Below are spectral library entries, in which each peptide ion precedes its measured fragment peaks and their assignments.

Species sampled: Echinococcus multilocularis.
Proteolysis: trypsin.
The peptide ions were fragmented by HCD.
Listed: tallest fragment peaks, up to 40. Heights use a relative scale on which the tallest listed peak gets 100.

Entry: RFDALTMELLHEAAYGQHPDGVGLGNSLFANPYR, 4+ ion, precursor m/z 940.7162
298.176 = 25
419.203 = 24 "b3"
435.237 = 30 "y3"
549.277 = 19 "y4"
563.295 = 24
620.317 = 29 "y5"
664.344 = 38 "b11(2+)"
704.368 = 21 "b6"
728.867 = 56 "b12(2+)"
764.383 = 45 "b13(2+)"
767.383 = 51 "y6"
799.902 = 41 "b14(2+)"
835.410 = 22 "b7"
838.920 = 24 "y16(2+)"
878.452 = 100
880.464 = 17 "y7"
881.446 = 19 "b15(2+)"
936.455 = 22 "precursor-NH3(4+)"
936.705 = 18 "precursor-NH3(4+) M+1"
964.454 = 71 "b8"
967.503 = 22 "y8"
973.978 = 37 "b17(2+)"
977.520 = 22
1042.502 = 21 "b18(2+)"
1077.537 = 59 "b9"
1081.533 = 27 "y9"
1096.557 = 50
1106.558 = 25
1138.566 = 61 "y10"
1152.567 = 29 "y22(2+)"
1153.054 = 31
1162.627 = 23 "a10"
1190.622 = 92 "b10"
1217.074 = 21 "y23(2+)"
1253.636 = 20
1285.612 = 20 "y24(2+)"
1308.668 = 60 "y12"
1367.671 = 23
1464.755 = 36 "y14"
1676.839 = 49 "y16"
Confidence: confident

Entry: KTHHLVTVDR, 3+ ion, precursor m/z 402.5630
84.081 = 100 "Imm-K-NH3"
86.097 = 40 "Imm-L/I"
102.056 = 9
105.066 = 10
110.072 = 76 "Imm-H"
129.018 = 16
129.102 = 72
130.086 = 12
143.118 = 24
147.113 = 15
157.014 = 15
158.093 = 10 "y1-NH3"
173.128 = 8
175.119 = 59 "y1"
185.081 = 30
197.614 = 19
215.786 = 30
225.043 = 9
239.114 = 11
266.124 = 14
288.667 = 11
295.181 = 17
302.646 = 16
323.146 = 10
332.193 = 9
389.214 = 9 "y3"
420.240 = 15 "y7(2+)"
422.215 = 44
472.247 = 14 "y4-H2O"
487.242 = 10 "b4-NH3"
490.262 = 45 "y4"
504.267 = 10 "b4"
536.250 = 13
569.252 = 9
571.321 = 10 "y5-H2O"
572.290 = 11
589.331 = 35 "y5"
636.274 = 12
702.415 = 18 "y6"
839.472 = 11 "y7"
Confidence: confident

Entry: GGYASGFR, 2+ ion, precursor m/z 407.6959
70.066 = 32
72.081 = 8
74.061 = 10
84.045 = 6
84.082 = 20
86.097 = 42
87.056 = 8 "a2"
102.056 = 5
110.072 = 5
120.081 = 21 "Imm-F"
129.102 = 47
136.076 = 100 "Imm-Y"
145.098 = 6
147.113 = 5
157.097 = 5
157.134 = 7
173.092 = 8
175.119 = 11 "y1"
185.092 = 9
185.128 = 4
197.128 = 13
203.103 = 4
207.113 = 7
215.139 = 7
216.625 = 10
219.149 = 4
244.165 = 4
249.140 = 4
278.114 = 9 "b3"
286.176 = 4
302.655 = 6
308.159 = 9
326.169 = 11
341.219 = 4
379.204 = 12
387.187 = 14
397.208 = 10
415.220 = 5
466.240 = 26 "y4"
537.278 = 23 "y5"
Confidence: confident

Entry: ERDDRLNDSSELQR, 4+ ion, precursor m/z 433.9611
120.081 = 16
129.066 = 31
129.102 = 42
136.076 = 21
143.118 = 19
147.113 = 24
171.113 = 14
175.119 = 65 "y1"
183.113 = 18
183.150 = 21
211.144 = 27
216.534 = 24
269.125 = 16 "b2-NH3"
286.151 = 36 "b2"
303.177 = 70 "y2"
305.182 = 14
336.656 = 13 "b5(2+)"
416.263 = 69 "y3"
418.267 = 12
450.219 = 29 "b7(2+)"
471.744 = 19
507.734 = 100 "b8(2+)"
527.296 = 18 "y4-H2O"
542.240 = 19 "b9-H2O(2+)"
545.310 = 32 "y4"
551.249 = 14 "b9(2+)"
580.767 = 14
584.378 = 45
585.761 = 24 "b10-H2O(2+)"
594.767 = 21 "b10(2+)"
632.334 = 13 "y5"
637.284 = 18
638.342 = 28
645.291 = 20
659.286 = 21 "b11(2+)"
668.366 = 26
695.320 = 17
739.392 = 15
769.466 = 17
796.419 = 25
Confidence: confident